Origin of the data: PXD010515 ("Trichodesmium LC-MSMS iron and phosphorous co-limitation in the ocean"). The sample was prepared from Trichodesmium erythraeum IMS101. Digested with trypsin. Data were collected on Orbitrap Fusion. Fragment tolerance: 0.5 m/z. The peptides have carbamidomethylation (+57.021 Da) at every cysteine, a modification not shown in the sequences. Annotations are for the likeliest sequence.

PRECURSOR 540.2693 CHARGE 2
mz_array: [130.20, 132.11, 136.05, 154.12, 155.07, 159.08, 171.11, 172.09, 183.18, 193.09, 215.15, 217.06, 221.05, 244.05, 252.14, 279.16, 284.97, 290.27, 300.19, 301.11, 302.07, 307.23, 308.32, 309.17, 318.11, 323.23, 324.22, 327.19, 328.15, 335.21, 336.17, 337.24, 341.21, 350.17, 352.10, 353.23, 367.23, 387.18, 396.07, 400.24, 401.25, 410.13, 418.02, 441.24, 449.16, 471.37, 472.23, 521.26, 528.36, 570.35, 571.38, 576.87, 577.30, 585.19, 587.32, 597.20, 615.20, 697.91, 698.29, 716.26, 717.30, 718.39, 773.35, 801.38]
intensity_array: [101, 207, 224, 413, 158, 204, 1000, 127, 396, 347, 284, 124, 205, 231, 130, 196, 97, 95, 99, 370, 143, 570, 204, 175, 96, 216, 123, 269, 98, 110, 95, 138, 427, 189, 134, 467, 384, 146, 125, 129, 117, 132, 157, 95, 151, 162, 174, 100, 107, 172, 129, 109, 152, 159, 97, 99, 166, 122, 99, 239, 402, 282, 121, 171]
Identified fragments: 171.11: b2; 136.05: immonium Y; 132.11: y1; 159.08: immonium W; 279.16: y2; 801.38: b7; 615.20: b6; 597.20: b6-H2O; 290.27: b3-H2O
Possible identities:
1. GLHSYGWFL	0.95
Modifications: none
Theoretical neutral mass: 1078.5236 Da